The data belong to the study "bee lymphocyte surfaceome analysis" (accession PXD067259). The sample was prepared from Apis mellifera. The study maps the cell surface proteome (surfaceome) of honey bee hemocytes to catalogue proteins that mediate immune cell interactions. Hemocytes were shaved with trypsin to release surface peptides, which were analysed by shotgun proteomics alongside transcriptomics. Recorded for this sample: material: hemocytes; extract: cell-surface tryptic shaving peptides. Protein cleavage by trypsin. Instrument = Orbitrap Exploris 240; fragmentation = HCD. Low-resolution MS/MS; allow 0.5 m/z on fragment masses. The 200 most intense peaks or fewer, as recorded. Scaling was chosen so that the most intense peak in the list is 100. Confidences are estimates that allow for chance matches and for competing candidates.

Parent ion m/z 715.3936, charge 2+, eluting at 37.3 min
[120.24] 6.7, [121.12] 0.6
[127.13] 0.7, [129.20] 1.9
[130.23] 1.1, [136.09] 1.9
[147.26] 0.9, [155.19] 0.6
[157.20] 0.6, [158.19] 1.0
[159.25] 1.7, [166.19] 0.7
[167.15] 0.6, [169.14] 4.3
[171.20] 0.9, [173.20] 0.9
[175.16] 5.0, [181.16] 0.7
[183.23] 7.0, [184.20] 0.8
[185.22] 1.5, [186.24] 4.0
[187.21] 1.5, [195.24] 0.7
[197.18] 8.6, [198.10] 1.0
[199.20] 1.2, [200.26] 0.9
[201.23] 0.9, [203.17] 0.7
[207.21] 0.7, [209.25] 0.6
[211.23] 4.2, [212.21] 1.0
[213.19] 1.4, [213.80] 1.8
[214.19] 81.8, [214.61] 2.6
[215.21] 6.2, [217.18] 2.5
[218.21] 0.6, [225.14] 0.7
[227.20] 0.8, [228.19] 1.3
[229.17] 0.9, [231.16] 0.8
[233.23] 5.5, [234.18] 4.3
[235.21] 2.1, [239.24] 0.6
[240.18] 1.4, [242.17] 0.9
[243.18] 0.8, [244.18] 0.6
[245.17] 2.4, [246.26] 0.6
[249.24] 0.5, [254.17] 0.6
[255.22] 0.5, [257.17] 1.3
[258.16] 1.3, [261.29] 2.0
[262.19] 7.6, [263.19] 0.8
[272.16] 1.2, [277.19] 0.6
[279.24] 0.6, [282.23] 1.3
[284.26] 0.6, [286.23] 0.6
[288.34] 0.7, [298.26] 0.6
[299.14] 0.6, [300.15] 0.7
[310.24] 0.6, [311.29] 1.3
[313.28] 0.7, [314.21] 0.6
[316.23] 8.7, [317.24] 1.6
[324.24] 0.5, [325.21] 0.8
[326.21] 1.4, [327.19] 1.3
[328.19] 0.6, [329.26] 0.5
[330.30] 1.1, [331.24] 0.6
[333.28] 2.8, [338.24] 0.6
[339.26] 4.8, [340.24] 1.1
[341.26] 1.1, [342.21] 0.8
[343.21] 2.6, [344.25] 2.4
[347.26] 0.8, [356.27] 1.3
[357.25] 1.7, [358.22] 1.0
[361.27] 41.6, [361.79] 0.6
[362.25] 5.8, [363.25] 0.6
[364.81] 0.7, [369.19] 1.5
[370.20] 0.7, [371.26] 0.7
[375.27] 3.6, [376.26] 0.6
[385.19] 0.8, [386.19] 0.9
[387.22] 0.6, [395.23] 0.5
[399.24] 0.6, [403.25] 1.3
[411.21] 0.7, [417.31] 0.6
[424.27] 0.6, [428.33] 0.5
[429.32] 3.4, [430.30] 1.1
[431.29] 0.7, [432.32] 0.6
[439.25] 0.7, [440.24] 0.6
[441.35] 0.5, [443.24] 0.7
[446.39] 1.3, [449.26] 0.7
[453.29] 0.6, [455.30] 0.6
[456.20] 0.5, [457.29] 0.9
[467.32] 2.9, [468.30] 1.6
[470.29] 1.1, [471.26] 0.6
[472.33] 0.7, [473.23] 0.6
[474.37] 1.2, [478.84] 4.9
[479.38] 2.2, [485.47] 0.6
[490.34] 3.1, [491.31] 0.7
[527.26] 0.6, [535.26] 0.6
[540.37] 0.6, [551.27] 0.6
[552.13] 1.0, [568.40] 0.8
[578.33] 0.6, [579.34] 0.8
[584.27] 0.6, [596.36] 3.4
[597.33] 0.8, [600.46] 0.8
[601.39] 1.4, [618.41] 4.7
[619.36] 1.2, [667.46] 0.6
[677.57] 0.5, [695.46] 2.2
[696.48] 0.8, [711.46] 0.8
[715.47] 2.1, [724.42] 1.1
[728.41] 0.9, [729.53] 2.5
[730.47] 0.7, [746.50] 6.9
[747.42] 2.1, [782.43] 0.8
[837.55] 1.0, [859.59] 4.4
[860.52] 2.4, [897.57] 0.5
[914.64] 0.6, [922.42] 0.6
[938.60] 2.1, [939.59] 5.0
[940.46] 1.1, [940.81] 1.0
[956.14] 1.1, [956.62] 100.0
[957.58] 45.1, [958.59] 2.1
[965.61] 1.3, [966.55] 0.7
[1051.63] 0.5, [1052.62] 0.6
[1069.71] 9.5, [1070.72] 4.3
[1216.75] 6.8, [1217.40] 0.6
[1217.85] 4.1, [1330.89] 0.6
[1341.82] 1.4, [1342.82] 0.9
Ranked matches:
#1 VNFLPLQQEVSR (0.98)
Calculated mass: 1428.7725 Da
Matched intensity: 63%
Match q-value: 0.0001
Protein: Laminin subunit alpha (LOC412663, A0A7M7MR84)
Residues: 2152-2163
Neutral mass: 1428.773 Da
Residues whose order the peaks leave open: V1-N2, E9-V10
Labelled peaks:
ion	m/z
y1	175.16
y2	262.19
y4	490.34
y5	618.41
y6	746.50
y7	859.59
y8	956.62
y8(2+)	478.84
y9	1069.71
y10	1216.75
b2	214.19
y2-NH3	245.17
y6-NH3	729.53
y8-H2O	938.60
y8-NH3	939.59
b2-NH3	197.18
a2	186.24
a3	333.28
y3 or b3	361.27
imm(F)	120.24
y4+i	491.31
y5+i	619.36
y6-NH3+i	730.47
y6+i	747.42
y7+i	860.52
y8-NH3+i	940.46
y8+i	957.58
y9+i	1070.72